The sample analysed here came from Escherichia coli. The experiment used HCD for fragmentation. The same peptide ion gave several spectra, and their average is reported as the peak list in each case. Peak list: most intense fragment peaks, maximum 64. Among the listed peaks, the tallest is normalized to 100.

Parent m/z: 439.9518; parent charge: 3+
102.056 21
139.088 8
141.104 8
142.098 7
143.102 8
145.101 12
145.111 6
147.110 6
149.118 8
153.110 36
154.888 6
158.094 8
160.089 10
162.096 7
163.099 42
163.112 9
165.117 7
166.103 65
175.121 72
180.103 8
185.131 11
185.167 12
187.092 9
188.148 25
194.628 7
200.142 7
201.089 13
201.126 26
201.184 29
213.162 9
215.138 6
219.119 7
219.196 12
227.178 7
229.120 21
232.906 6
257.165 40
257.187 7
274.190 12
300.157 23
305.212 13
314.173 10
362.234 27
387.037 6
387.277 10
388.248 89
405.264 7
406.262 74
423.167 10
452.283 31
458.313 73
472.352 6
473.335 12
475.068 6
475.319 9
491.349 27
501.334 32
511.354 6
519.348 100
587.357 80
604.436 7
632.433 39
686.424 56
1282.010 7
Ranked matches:
- [+304.2054]-TLIVEAIVR, 0.99
PTMs: an iTRAQ 8-plex tag on the N-terminus | Bond coverage: 8 of 8 | Protein match: RNA-binding protein YhbY (yhbY, P0AGK4) | Species: Escherichia coli
Fragment ions:
imm. E	102.056
y(1)-NH3	158.094
y(1)	175.121
internal AI	185.131
internal IV-CO	185.167
internal EA	201.089
internal VE-CO	201.126
internal IV	213.162
internal LI	227.178
internal VE	229.120
y(2)-NH3	257.165
y(2)	274.190
internal VEA	300.157
whole tag	305.212
internal EAI	314.173
y(3)	387.277
b(1)	406.262
y(4)	458.313
a(2)	491.349
b(2)-H2O	501.334
b(2)	519.348
y(5)	587.357
a(3)	604.436
b(3)	632.433
y(6)	686.424